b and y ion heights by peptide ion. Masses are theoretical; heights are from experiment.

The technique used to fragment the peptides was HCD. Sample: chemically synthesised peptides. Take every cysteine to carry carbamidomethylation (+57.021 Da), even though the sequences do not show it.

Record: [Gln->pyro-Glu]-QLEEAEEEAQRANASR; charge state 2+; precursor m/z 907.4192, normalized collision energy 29
175.119 70 y1
225.123 9 b2
262.151 14 y2
333.188 14 y3
354.166 28 b3
437.236 66 y8^2
447.231 16 y4
483.209 38 b4
501.757 68 y9^2
518.268 32 y5
554.246 33 b5
566.279 75 y10^2
630.800 6 y11^2
648.789 3 b11^2
666.319 100 y12^2
674.369 3 y6
683.288 16 b6
684.307 4 b12^2
730.840 63 y13^2
776.847 4 b14^2
795.361 8 y14^2
802.428 2 y7
812.331 9 b7
873.465 5 y8
941.373 6 b8
1012.411 3 b9
1367.607 5 b12
1481.650 4 b13
1552.687 5 b14
1639.719 13 b15

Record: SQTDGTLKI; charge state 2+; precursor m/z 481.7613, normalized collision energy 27
132.102 8 y1
216.098 61 b2
260.197 17 y2
317.146 7 b3
373.281 5 y3
416.214 2 b8^2
432.173 1 b4
438.245 2 y8^2
474.329 1 y4
531.350 12 y5
590.242 1 b6
646.377 19 y6
703.326 2 b7
747.425 100 y7
831.421 2 b8

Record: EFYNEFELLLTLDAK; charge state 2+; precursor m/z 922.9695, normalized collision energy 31
147.113 15 y1
218.150 45 y2
277.118 94 b2
333.177 51 y3
440.182 11 b3
446.261 41 y4
547.309 100 y5
554.225 10 b4
660.393 86 y6
683.267 19 b5
773.477 72 y7
886.561 65 y8
959.378 2 b7
1015.603 73 y9
1072.462 4 b8
1162.672 82 y10
1185.546 3 b9
1291.714 26 y11
1405.757 39 y12
1568.821 12 y13

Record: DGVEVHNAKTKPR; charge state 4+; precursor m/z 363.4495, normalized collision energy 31
136.589 6 y2^2
173.056 13 b2
175.119 37 y1
272.172 90 y2
317.854 33 y8^3
350.727 12 y6^2
350.877 13 y9^3
393.891 17 y10^3
400.267 21 y3
407.748 35 y7^2
426.914 10 y11^3
445.921 18 y12^3
476.278 100 y8^2
501.314 51 y4
525.812 44 y9^2
590.333 74 y10^2
629.409 14 y5
700.446 12 y6
814.489 28 y7

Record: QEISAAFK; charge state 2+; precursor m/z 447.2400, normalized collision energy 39
147.113 97 y1
258.108 9 b2
294.181 100 y2
365.218 44 y3
371.193 2 b3
436.255 27 y4
523.287 82 y5
636.372 17 y6
765.414 2 y7

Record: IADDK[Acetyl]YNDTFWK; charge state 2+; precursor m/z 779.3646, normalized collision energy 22
147.113 28 y1
185.128 41 b2
300.155 22 b3
333.192 37 y2
415.182 21 b4
480.261 22 y3
572.277 12 y8^2
581.308 25 y4
585.288 31 b5
629.791 13 y9^2
687.304 63 y10^2
696.335 21 y5
722.823 52 y11^2
748.351 21 b6
810.378 67 y6
862.394 7 b7
973.441 100 y7
977.421 15 b8
1078.469 9 b9
1143.547 32 y8
1225.537 17 b10
1258.574 31 y9
1373.601 69 y10
1411.616 12 b11
1444.638 24 y11

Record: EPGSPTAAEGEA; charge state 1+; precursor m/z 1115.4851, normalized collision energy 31
547.236 14 y6
569.257 16 b6
640.294 38 b7
711.331 35 b8
745.336 100 y8
840.373 22 b9
986.443 19 y11
1026.438 13 b11